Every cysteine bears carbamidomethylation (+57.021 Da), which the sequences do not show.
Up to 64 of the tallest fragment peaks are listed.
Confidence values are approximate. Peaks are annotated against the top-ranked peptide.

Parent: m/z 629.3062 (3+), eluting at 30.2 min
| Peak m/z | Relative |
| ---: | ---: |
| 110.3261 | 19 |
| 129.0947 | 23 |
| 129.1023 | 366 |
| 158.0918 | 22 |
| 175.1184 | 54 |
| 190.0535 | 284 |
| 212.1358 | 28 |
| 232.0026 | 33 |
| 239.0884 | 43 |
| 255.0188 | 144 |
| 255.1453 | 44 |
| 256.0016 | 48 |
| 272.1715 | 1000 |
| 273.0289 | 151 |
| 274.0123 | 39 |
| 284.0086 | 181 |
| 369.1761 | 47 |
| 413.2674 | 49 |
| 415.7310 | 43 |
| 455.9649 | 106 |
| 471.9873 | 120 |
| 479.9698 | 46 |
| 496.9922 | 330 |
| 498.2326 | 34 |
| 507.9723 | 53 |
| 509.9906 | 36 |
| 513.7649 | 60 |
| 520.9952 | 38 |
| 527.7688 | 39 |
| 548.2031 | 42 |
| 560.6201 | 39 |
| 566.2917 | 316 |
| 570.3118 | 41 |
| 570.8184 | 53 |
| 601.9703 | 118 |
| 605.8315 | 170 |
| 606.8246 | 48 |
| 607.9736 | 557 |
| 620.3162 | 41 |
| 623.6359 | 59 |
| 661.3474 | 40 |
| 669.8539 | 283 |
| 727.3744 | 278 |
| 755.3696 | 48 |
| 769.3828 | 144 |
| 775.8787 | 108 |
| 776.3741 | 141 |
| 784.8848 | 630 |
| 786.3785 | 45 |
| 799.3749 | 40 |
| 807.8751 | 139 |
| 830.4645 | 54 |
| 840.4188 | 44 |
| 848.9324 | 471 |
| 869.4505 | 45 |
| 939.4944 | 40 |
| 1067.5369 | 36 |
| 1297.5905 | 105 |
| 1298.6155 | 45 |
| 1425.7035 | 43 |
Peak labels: 175.12 [y1], 272.17 [y2], 769.38 [y7], 513.76 [y9(2+)], 570.31 [y10(2+)], 605.83 [y11(2+)], 669.85 [y12(2+)], 727.37 [y13(2+)], 784.88 [y14(2+)], 848.93 [y15(2+)], 566.29 [y15(3+)], 190.05 [b1], 548.20 [b4], 807.88 [b14(2+)], 158.09 [y1-NH3], 255.15 [y2-NH3], 661.35 [y12-NH3(2+)], 775.88 [y14-H2O(2+)], 776.37 [y14-NH3(2+)], 840.42 [y15-NH3(2+)], 369.18 [b3-CH4SO], 607.97 [precursor-CH4SO(3+)], 623.64 [precursor-NH3(3+)], 570.82 [y10(2+) M+1]
What it could be:
- [Acetyl]-M[Oxidation]KDDQALTRPEAAEPR (99%)
Mods: acetylation on the N-terminus and oxidation on M1
Formula: C77H128N24O29S
Calculated mass: 1884.9000 Da
Cleavages seen: 10 of 15
Source protein: Fibroblast growth factor receptor-like 1 (FGFRL1, Q8N441)
Order taken from the database: T8-R9, P10-E14

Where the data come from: Biological source: Homo sapiens. Frag. method: HCD.